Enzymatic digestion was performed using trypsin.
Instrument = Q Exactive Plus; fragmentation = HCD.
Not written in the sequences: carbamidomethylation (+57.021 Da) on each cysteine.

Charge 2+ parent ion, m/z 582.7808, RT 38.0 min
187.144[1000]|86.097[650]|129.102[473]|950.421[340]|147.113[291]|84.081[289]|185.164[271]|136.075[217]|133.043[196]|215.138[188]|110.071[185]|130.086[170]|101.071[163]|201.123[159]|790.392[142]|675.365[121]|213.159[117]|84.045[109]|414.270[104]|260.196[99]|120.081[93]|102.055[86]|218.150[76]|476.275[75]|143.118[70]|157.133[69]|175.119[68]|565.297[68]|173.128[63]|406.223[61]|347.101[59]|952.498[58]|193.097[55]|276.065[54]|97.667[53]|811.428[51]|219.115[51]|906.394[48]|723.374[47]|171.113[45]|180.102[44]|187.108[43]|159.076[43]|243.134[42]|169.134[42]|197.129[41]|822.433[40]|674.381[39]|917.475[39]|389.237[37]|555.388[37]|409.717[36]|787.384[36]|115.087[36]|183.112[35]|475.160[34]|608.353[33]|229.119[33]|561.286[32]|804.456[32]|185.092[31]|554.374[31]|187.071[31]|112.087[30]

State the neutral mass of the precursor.
1163.547 Da, found by subtracting 1.00728 from the m/z and multiplying the difference by 2.

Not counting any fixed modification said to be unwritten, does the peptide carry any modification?
None to report.

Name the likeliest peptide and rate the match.
TLCDAQSELK
Match confidence: firm, 99%

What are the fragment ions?
187.144 is a2, 86.097 is L/I immonium, 129.102 is y1-H2O, 950.421 is y8, 147.113 is y1, 84.081 is K-NH3 immonium, 133.043 is C(cam) immonium, 215.138 is b2, 130.086 is y1-NH3, 101.071 is Q immonium, 790.392 is y7, 675.365 is y6, 84.045 is E-H2O immonium, 260.196 is y2, 102.055 is E immonium, 476.275 is y4, 347.101 is int(CDA), 276.065 is int(CD), 159.076 is int(DA-CO), 243.134 is int(EL), 197.129 is b2-H2O, 389.237 is y3, 475.160 is int(CDAQ), 187.071 is int(DA)

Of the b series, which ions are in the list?
b2.

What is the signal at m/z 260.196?
The ion at m/z 260.196 is y2, corresponding to the last 2 residues (LK), charge 1+.